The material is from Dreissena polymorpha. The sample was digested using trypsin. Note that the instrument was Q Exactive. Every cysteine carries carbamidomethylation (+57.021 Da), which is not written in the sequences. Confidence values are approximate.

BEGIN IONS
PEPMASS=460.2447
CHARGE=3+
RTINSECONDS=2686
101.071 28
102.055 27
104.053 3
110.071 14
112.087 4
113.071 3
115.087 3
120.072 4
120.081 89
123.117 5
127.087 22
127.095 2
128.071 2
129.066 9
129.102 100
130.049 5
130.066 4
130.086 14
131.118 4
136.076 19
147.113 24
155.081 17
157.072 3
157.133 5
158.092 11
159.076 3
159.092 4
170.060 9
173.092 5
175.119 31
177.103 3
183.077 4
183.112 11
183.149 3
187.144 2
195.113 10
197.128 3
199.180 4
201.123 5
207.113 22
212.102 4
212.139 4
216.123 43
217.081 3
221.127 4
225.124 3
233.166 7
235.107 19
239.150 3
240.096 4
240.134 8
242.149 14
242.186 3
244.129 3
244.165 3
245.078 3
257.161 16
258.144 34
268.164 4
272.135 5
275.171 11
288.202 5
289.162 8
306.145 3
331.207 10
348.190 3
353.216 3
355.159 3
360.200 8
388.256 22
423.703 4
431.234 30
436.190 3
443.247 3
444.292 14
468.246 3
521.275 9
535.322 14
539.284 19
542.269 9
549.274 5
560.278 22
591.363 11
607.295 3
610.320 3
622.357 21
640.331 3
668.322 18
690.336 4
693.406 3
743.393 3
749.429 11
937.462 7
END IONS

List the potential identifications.
EALKDEASFLQK
Assignment confidence: firm, 99%
Other candidates: none

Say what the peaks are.
147.113 y1; 275.171 y2; 388.256 y3; 535.322 y4; 268.164 y4(2+); 622.357 y5; 937.462 y8; 129.102 y1-H2O; 130.086 y1-NH3; 257.161 y2-H2O; 258.144 y2-NH3; 183.077 b2-H2O; 539.284 b5-H2O; 668.322 b6-H2O; 102.055 a1; 173.092 a2; 306.145 internal-ASF; 348.190 internal-SFL; 101.071 immonium Q; 120.081 immonium F